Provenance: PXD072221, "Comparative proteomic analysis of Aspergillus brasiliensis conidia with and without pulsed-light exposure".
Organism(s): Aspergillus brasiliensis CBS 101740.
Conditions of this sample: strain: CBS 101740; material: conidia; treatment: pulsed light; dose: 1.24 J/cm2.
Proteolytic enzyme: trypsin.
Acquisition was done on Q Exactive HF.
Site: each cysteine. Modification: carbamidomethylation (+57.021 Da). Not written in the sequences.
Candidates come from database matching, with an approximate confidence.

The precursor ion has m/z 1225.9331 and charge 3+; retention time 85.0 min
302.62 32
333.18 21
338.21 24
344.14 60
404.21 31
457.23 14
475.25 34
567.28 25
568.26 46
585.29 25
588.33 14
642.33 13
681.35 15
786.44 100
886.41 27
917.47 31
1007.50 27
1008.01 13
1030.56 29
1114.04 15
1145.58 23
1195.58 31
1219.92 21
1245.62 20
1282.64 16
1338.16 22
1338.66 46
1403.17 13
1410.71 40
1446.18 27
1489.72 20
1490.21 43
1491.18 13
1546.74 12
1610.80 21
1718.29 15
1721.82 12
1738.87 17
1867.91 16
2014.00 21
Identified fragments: [(333.18, "y3"), (338.21, "b3-NH3"), (344.14, "int. LDD"), (404.21, "y4"), (457.23, "int. ILDD"), (475.25, "y5"), (567.28, "b5-H2O"), (568.26, "b5-NH3"), (585.29, "b5"), (588.33, "y6"), (681.35, "b6-NH3"), (786.44, "y8"), (917.47, "y9"), (1007.50, "y19++"), (1030.56, "y10"), (1145.58, "y11"), (1195.58, "y22++"), (1219.92, "prec-H2O+++"), (1282.64, "y12"), (1338.16, "y25++"), (1338.66, "y25++ isotope"), (1410.71, "y14"), (1489.72, "y28++"), (1610.80, "y16"), (1738.87, "y17"), (2014.00, "y19")]
Suggested sequence: QILDDLSSEGEVYNVFQQSLAGHDLMPTLAAGEK
Reliability: confident
Theoretical neutral mass: 3674.7774 Da | Bonds covered: 17 of 33 | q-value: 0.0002 | From protein: Nephrocystin 3-like N-terminal domain-containing protein (ASPBRDRAFT_162737, A0A1L9U5M6) | Location: 1579-1612 | Species: Aspergillus brasiliensis | Observed mass: 3674.777 Da